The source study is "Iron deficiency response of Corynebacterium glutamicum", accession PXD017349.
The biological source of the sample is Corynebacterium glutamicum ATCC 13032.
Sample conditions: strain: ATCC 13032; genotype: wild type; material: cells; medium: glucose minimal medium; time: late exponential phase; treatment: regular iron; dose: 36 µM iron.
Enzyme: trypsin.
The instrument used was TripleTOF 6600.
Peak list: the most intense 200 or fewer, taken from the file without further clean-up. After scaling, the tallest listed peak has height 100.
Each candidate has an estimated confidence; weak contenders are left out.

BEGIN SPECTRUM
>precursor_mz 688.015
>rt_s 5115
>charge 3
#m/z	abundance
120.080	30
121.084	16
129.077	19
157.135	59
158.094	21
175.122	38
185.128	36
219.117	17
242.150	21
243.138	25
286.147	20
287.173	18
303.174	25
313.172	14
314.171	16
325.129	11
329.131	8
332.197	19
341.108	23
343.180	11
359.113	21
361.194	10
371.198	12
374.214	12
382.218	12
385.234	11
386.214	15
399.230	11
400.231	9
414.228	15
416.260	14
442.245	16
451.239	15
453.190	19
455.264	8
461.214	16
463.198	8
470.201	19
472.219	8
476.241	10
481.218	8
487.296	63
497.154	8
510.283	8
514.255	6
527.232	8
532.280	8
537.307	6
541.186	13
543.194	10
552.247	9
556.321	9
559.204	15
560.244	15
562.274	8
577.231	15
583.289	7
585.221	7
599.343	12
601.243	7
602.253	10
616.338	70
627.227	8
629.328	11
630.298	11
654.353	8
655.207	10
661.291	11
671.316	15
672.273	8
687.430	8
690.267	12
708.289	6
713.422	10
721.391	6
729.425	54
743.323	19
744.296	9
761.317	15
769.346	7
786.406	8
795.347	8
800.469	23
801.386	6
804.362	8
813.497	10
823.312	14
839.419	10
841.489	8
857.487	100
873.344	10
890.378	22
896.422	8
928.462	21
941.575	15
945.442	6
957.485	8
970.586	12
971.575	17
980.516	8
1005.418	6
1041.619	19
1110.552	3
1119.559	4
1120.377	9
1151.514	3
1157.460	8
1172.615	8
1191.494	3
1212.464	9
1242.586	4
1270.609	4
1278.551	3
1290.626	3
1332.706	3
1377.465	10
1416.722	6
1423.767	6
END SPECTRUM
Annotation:
- 175.122: y1
- 303.174: y3
- 416.260: y4
- 487.296: y5
- 616.338: y6
- 729.425: y7
- 800.469: y8
- 857.487: y9
- 970.586: y10
- 1041.619: y11
- 1416.722: y14
- 185.128: b2
- 332.197: b3
- 532.280: b5
- 890.378: b8
- 158.094: y1-NH3
- 286.147: y3-NH3
- 399.230: y4-NH3
- 743.323: b7-H2O
- 157.135: a2
- 242.150: internal ALG
- 314.171: internal AIE
- 120.080: imm(F)
Best match: AIFAENDEMALGAIEALGAR 0.99
Modified residues: none
Molecular formula: C89H144N24O30S
Calculated monoisotopic mass: 2061.0201 Da
Species: Corynebacterium glutamicum
Measured neutral mass: 2061.023 Da